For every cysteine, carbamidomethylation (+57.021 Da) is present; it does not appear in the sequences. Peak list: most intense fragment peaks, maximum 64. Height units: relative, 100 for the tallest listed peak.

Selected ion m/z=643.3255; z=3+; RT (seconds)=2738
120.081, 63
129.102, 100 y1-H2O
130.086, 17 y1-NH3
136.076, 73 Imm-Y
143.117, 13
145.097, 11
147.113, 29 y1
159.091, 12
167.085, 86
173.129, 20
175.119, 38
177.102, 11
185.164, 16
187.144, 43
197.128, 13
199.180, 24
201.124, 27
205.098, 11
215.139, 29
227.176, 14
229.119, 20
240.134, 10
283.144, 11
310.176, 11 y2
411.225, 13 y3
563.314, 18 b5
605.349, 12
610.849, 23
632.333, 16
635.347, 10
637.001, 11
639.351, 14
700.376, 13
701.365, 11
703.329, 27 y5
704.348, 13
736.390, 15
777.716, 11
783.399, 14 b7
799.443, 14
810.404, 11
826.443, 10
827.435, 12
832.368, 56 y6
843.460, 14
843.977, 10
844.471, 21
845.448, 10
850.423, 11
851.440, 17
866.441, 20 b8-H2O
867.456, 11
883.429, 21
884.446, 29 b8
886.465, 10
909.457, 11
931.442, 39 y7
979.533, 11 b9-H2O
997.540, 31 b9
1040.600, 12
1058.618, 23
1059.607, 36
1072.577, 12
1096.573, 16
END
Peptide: TGYLKGYTLVEYETYK
Confidence: near certain, 99%
Next best: n/a
Molecular formula: C91H134N18O28 | Explained intensity: 35% | Protein's organism: Homo sapiens | Neutral mass: 1926.955 Da | Order not shown by the fragments: T1-K5, G6-Y7, Y12-E13

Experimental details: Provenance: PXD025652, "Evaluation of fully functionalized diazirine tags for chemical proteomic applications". Source organism: Homo sapiens. enzyme=trypsin. Note that the data were acquired on Orbitrap Fusion Lumos with HCD fragmentation.